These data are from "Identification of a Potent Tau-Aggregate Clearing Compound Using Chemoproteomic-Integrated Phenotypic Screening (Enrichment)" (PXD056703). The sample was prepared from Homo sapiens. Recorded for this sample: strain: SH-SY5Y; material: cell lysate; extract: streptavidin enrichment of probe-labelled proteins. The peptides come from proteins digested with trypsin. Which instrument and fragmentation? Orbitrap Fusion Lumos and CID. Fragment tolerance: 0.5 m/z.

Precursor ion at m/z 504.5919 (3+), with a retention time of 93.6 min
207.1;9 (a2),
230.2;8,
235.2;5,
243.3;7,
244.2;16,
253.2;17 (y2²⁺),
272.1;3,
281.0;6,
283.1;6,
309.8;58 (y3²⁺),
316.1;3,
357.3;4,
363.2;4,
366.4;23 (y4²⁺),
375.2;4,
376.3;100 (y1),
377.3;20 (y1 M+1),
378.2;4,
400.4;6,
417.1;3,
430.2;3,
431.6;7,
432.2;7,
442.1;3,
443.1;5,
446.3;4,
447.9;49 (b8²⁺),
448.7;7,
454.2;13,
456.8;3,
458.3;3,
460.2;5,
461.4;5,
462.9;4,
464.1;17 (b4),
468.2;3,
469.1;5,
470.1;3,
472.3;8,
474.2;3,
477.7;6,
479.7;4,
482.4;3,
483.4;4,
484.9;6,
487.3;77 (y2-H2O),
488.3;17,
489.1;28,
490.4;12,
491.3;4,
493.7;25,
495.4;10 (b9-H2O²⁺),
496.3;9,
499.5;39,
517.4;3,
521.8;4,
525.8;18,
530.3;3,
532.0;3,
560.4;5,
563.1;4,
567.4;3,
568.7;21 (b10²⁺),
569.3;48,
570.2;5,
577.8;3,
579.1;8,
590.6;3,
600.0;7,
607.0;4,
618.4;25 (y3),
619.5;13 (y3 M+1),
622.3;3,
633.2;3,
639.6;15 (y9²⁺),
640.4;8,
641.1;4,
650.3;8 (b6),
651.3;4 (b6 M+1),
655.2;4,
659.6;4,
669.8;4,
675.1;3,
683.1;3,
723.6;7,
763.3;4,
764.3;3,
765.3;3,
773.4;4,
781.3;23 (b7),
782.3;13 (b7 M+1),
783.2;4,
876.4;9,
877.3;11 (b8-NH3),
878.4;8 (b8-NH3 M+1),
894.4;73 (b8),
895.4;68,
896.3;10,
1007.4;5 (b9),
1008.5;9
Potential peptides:
- SFNDDAMLIEK[TMT6plex] (prob. 99%)
Formula: C63[13C]4H107N14[15N]O22S
Intensity explained: 50%
Bond coverage: 7 of 10
Source protein: Methylcrotonoyl-CoA carboxylase subunit alpha, mitochondrial (MCCC1, Q96RQ3)
Location: 238-248
Organism: Homo sapiens